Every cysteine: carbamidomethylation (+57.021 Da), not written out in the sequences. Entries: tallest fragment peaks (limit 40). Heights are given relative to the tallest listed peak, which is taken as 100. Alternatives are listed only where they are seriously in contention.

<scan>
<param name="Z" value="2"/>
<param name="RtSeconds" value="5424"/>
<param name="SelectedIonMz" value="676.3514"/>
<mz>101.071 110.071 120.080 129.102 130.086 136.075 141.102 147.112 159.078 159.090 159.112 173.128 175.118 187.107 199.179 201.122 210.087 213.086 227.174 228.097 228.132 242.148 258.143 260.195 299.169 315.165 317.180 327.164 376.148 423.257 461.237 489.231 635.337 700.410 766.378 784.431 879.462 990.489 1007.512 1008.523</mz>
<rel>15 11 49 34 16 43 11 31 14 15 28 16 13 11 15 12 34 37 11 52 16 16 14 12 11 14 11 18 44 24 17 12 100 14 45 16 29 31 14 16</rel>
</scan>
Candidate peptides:
1. ASSVQLMPDYLK, probability 99%
PTMs: none | Calculated monoisotopic mass: 1350.6853 Da | Precursor error: +2.2 ppm | Share of listed intensity explained: 71% | Bond coverage: 8 of 11 | Organism: Mytilus edulis
Annotated peaks: 147.11 (y1+), 260.20 (y2+), 423.26 (y3+), 635.34 (y5+), 766.38 (y6+), 879.46 (y7+), 1007.51 (y8+), 159.08 (b2+), 129.10 (y1-H2O+), 130.09 (y1-NH3+), 990.49 (y8-NH3+), 228.10 (b3-H2O+), 327.16 (b4-H2O+), 159.11 (internal SV-CO), 187.11 (internal SV), 213.09 (internal PD), 228.13 (internal VQ), 242.15 (internal QL), 315.17 (internal SVQ), 376.15 (internal PDY), 489.23 (internal PDYL), 101.07 (immonium Q), 136.08 (immonium Y), 1008.52 (y8+ isotope)

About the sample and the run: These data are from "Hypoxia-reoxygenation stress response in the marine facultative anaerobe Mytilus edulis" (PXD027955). The sample was sourced from Mytilus edulis. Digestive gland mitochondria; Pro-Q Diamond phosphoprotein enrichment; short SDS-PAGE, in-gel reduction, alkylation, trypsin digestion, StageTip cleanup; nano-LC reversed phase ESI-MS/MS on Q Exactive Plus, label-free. Sample conditions: material: digestive gland mitochondria; extract: phosphoprotein enrichment; treatment: hypoxia-reoxygenation (10 min anoxia, 15 min reoxygenation). Protein cleavage by trypsin.